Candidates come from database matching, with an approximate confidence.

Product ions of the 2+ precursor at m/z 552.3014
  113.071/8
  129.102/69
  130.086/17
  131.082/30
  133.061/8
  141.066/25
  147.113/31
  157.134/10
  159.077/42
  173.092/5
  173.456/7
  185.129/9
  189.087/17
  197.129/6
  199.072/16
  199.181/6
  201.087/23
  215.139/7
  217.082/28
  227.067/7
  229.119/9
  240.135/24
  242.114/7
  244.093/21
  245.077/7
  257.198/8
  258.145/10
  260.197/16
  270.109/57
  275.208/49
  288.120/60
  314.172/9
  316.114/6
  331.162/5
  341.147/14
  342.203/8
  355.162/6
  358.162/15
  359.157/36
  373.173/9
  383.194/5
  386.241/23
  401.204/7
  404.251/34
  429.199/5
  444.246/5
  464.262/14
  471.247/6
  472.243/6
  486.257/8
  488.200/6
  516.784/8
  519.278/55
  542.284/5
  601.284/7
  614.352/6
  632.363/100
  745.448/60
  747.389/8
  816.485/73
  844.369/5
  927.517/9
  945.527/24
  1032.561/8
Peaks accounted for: 129.102 y1-H2O; 130.086 y1-NH3; 131.082 a2; 141.066 b2-H2O; 147.113 y1; 157.134 internal AI-CO; 159.077 b2; 173.092 internal EA-CO; 185.129 internal AI; 189.087 internal SE-CO; 199.072 internal SE-H2O; 201.087 internal EA; 217.082 internal SE; 227.067 internal DE-H2O; 229.119 internal ID; 240.135 internal EK-H2O; 245.077 internal DE; 257.198 y2-H2O; 258.145 internal EK; 270.109 b3-H2O; 275.208 y2; 288.120 b3; 314.172 internal EAI; 331.162 a4; 341.147 b4-H2O; 342.203 internal IID; 355.162 internal DEK-H2O; 358.162 internal IDE; 359.157 b4; 373.173 internal DEK; 386.241 y3-H2O; 401.204 internal SEAI; 404.251 y3; 444.246 a5; 464.262 y8-H2O++; 471.247 internal IIDE; 472.243 b5; 486.257 internal IDEK; 516.784 y9++; 519.278 y4; 614.352 y5-H2O; 632.363 y5; 745.448 y6; 816.485 y7; 927.517 y8-H2O; 945.527 y8; 1032.561 y9
Candidate sequences:
  ASEAIIDEKK 99%
Modified residues: none
Chemical formula: C47H82N12O18
Monoisotopic mass: 1102.5870 Da
Mass error: +1.1 ppm
Share of listed intensity explained: 89%
Bond coverage: 9 of 9
Neutral mass: 1102.588 Da

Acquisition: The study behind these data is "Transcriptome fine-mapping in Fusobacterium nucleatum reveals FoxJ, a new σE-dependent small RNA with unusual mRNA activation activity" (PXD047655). The sample comes from Fusobacterium nucleatum subsp. nucleatum ATCC 23726. Proteolysis was carried out with trypsin. The spectra come from Orbitrap Fusion, and fragmentation was by HCD.